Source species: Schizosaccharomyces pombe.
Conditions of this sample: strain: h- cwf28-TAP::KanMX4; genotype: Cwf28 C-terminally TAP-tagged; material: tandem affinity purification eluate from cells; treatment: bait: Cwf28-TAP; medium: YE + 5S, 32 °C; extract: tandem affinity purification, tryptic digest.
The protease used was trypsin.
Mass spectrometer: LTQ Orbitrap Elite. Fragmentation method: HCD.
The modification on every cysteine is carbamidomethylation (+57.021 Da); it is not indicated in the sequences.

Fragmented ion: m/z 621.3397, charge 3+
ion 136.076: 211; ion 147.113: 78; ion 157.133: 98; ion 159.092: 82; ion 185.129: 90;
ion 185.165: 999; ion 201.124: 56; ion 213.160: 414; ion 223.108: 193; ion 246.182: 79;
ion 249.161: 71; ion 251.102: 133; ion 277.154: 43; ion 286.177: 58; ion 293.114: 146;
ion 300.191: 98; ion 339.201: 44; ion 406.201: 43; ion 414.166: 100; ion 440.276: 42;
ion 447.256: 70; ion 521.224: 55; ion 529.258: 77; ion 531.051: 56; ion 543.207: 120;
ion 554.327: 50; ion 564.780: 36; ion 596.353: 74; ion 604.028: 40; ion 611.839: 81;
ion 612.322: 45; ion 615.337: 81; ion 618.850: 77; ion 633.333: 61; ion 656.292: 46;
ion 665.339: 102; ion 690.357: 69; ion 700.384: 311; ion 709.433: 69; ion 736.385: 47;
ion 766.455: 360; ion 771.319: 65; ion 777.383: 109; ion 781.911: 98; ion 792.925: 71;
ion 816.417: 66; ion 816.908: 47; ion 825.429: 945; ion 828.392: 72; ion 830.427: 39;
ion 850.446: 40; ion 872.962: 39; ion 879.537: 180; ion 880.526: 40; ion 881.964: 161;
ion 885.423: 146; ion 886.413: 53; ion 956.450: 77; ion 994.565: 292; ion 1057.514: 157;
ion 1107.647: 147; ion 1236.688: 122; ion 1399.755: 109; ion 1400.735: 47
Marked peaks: 147.11 = y1 | 246.18 = y2 | 596.35 = y5 | 709.43 = y6 | 766.46 = y7 | 879.54 = y8 | 440.28 = y8^2 | 994.57 = y9 | 1107.65 = y10 | 554.33 = y10^2 | 1236.69 = y11 | 618.85 = y11^2 | 1399.76 = y12 | 700.38 = y12^2 | 781.91 = y13^2 | 825.43 = y14^2 | 881.96 = y15^2 | 213.16 = b2 | 300.19 = b3 | 816.42 = y14-H2O^2 | 816.91 = y14-NH3^2 | 872.96 = y15-H2O^2 | 850.45 = b7-H2O | 185.17 = a2 | 615.34 = precursor-H2O^3 | 201.12 = internal LS | 223.11 = internal SY-CO | 251.10 = internal SY | 293.11 = internal YE | 414.17 = internal SYY | 521.22 = internal YELD | 543.21 = internal SYYE | 136.08 = imm. Y
Call: VLSYYELDLGLNHVVK (99%)
Calculated monoisotopic mass: 1860.9985 Da | Precursor mass error: -0.7 ppm | Bonds covered: 13 of 15 | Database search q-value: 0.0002 | Protein match: Pre-mRNA-splicing factor prp12 (prp12, Q9UTT2) | Species: Schizosaccharomyces pombe | Observed mass: 1860.997 Da